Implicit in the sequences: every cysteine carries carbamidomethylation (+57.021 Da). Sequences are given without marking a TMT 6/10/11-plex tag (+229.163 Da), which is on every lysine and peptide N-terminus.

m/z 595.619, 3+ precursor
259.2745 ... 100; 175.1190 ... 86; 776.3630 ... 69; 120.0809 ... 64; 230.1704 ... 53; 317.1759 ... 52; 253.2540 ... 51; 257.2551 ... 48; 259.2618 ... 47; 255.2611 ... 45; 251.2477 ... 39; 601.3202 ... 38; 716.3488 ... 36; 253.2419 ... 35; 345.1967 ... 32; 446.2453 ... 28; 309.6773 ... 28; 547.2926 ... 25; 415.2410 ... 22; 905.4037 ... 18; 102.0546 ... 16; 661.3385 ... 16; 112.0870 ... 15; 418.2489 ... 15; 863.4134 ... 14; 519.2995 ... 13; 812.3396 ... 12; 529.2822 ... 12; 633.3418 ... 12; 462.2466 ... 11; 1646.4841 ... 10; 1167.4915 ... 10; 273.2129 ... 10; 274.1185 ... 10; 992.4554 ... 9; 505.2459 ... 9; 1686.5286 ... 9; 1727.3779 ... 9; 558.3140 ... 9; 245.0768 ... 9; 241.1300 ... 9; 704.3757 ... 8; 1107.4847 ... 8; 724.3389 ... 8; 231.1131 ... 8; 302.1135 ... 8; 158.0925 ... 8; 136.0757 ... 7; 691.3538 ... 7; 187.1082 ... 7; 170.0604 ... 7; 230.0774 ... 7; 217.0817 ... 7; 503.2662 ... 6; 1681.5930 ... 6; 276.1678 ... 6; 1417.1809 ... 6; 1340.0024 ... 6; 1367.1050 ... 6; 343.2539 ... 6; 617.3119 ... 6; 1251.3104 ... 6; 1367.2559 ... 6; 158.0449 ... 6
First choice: DTTNDEFDWTRR
Estimated confidence: very strong, 99%
Formula: C73[13C]4H114N21[15N]O27
Theoretical neutral mass: 1783.8328 Da
Measured neutral mass: 1783.835 Da
Order taken from the database: F7-D8, W9-R11
Assigned peaks:
* 102.0546 = imm(E)
* 112.0870 = imm(R-NH3)
* 120.0809 = imm(F)
* 158.0925 = y1-NH3
* 175.1190 = y1
* 217.0817 = internal DE-CO
* 230.0774 = internal ND
* 230.1704 = whole tag
* 245.0768 = internal DE
* 274.1185 = internal DW-CO
* 302.1135 = internal DW
* 309.6773 = y4++
* 345.1967 = b1
* 415.2410 = y3-NH3
* 418.2489 = a2
* 446.2453 = b2
* 505.2459 = y7++
* 519.2995 = a3
* 529.2822 = b3-H2O
* 547.2926 = b3
* 601.3202 = y4-NH3
* 633.3418 = a4
* 661.3385 = b4
* 716.3488 = y5-NH3
* 776.3630 = b5
* 863.4134 = y6-NH3
* 905.4037 = b6
* 992.4554 = y7-NH3
* 1107.4847 = y8-NH3
* 1167.4915 = b8

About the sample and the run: This sample is of Mytilus galloprovincialis origin. Sample details: material: oocytes; multiplexed conditions: seawater control, DMSO 1.5 M, ethylene glycol 1.5 M, each cryoprotectant with flash freezing or monitored slow freezing; fraction: 2. Cleavage enzyme: trypsin. The mass spectrometer used for acquisition was LTQ Orbitrap Elite.